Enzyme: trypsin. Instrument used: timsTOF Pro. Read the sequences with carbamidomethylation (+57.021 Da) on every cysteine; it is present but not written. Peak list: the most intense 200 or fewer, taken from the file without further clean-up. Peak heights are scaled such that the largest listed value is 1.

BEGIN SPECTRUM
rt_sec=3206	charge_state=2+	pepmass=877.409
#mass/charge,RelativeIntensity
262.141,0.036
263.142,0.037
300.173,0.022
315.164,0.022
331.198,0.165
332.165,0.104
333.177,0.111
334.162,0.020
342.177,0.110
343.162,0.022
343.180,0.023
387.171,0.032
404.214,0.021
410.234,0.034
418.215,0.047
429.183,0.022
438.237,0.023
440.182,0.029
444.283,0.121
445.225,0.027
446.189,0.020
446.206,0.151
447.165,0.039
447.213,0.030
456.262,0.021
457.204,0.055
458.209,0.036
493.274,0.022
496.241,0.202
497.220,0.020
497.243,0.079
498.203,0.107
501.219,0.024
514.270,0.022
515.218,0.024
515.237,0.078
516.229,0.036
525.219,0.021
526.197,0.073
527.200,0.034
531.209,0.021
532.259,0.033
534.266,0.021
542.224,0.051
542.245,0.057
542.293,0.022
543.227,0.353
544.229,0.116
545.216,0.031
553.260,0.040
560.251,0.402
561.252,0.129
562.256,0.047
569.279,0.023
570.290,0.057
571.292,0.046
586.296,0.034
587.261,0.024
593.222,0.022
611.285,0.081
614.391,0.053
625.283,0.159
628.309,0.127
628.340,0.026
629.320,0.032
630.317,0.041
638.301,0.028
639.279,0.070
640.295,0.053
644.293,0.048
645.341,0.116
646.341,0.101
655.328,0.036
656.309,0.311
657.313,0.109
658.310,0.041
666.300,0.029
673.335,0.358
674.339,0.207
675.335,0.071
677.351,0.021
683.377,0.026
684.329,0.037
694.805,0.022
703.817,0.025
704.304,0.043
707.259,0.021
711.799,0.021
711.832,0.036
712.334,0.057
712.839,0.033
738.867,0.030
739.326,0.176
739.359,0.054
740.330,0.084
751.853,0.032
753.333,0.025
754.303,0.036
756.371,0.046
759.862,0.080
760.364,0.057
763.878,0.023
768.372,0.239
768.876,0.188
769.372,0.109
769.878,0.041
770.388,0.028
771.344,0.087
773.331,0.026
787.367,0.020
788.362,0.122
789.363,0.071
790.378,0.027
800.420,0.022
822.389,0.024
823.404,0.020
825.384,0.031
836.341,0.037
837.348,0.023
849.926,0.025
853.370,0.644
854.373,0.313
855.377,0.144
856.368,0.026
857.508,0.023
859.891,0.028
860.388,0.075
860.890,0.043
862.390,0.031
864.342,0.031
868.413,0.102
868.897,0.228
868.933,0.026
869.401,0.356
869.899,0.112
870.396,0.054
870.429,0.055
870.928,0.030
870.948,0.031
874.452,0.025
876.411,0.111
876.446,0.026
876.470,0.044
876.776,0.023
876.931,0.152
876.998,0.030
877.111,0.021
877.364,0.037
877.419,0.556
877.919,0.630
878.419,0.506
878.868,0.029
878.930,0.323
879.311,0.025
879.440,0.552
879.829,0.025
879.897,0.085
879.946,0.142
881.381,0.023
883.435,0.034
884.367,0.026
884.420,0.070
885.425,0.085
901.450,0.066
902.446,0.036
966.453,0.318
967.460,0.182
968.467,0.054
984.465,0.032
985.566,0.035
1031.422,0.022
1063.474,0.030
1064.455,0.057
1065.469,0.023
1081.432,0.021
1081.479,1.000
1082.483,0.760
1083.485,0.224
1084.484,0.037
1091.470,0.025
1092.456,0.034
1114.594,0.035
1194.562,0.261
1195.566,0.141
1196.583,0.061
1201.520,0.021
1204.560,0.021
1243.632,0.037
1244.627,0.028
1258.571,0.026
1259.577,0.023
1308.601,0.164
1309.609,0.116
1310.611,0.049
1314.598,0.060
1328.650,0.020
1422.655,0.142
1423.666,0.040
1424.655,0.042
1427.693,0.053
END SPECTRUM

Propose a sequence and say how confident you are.
SMLNNIDINNEYADK (99%)

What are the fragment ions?
262.141 (y2); 315.164 (y3-H2O); 332.165 (b3); 333.177 (y3); 342.177 (int(LNN)); 343.162 (int(NID)); 343.180 (int(LNN) isotope); 418.215 (a4); 429.183 (b4-NH3); 446.206 (b4); 447.213 (b4 isotope); 457.204 (int(NNID)); 458.209 (int(NNID) isotope); 496.241 (y4); 497.243 (y4 isotope); 532.259 (a5); 542.245 (b5-H2O); 543.227 (b5-NH3); 544.229 (b5-NH3 isotope); 560.251 (b5); 561.252 (b5 isotope); 562.256 (b5 2nd isotope); 625.283 (y5); 645.341 (a6); 655.328 (b6-H2O); 656.309 (b6-NH3); 657.313 (b6-NH3 isotope); 673.335 (b6); 674.339 (b6 isotope); 711.832 (y12^2+); 712.334 (y12^2+ isotope); 712.839 (y12^2+ 2nd isotope); 739.326 (y6); 740.330 (y6 isotope); 759.862 (y13-NH3^2+); 760.364 (a7); 768.372 (y13^2+); 768.876 (y13^2+ isotope); 769.372 (y13^2+ 2nd isotope); 769.878 (y13^2+ 3rd isotope); 771.344 (b7-NH3); 788.362 (b7); 789.363 (b7 isotope); 825.384 (y14-NH3^2+); 836.341 (y7-NH3); 837.348 (y7-NH3 isotope); 853.370 (y7); 854.373 (y7 isotope); 855.377 (y7 2nd isotope); 868.897 (prec-NH3^2+); 869.401 (prec-NH3^2+ isotope); 869.899 (prec-NH3^2+ 2nd isotope); 870.396 (prec-NH3^2+ 3rd isotope); 883.435 (b8-H2O); 884.420 (b8-NH3); 901.450 (b8); 902.446 (b8 isotope); 966.453 (y8); 967.460 (y8 isotope); 968.467 (y8 2nd isotope); 1063.474 (y9-H2O); 1064.455 (y9-NH3); 1081.479 (y9); 1082.483 (y9 isotope); 1083.485 (y9 2nd isotope); 1084.484 (y9 3rd isotope); 1194.562 (y10); 1195.566 (y10 isotope); 1258.571 (b11); 1259.577 (b11 isotope); 1308.601 (y11); 1309.609 (y11 isotope); 1310.611 (y11 2nd isotope); 1422.655 (y12); 1423.666 (y12 isotope)

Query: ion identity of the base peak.
m/z 1081.479 is labelled y9, which refers to the last 9 residues (DINNEYADK), charge 1+.